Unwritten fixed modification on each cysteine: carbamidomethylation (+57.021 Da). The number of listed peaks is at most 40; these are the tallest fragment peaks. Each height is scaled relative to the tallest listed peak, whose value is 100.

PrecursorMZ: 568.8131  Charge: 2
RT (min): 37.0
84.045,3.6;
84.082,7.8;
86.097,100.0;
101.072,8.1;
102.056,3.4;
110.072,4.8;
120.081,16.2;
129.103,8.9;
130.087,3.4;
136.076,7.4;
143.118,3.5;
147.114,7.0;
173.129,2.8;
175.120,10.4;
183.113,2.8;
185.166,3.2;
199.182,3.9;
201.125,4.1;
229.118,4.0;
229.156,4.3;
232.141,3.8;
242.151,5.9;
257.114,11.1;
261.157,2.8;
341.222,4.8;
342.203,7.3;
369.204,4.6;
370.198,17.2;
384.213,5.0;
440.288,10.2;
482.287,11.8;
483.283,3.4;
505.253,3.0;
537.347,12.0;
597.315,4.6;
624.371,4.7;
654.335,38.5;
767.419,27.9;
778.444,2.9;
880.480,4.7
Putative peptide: (fo)-DLLIGDIHGR
Assignment confidence: 0.85
Not ruled out: n/a
Modified residues: formylation on the N-terminus; Monoisotopic mass: 1135.5986 Da; Share of listed intensity explained: 64%; Backbone bonds with an ion: 8 of 9; From protein: Low-density lipoprotein receptor-related protein 2 (LRP2, P98164); Neutral mass: 1135.612 Da
Labelled peaks:
imm(L/I)	86.097
y6	654.335
y7	767.419
b3	370.198
y4	482.287
b2	257.114
y1	175.120
a3	342.203
y7^2	384.213
imm(H)	110.072
y5	597.315
y3	369.204
a2	229.118
y2	232.141
b4	483.283

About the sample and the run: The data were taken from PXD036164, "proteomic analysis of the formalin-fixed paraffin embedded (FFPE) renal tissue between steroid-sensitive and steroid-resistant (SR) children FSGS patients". Biological source: Homo sapiens. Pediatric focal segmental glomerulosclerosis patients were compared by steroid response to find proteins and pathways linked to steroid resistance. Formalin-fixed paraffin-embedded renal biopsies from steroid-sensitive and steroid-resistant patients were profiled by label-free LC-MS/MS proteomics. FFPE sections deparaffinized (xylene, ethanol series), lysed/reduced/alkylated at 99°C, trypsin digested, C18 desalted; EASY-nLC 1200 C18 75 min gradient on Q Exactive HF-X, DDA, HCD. Recorded for this sample: material: kidney biopsy, formalin-fixed paraffin-embedded; clinical group: focal segmental glomerulosclerosis (children). The proteins had been digested by trypsin. The fragments were produced by HCD.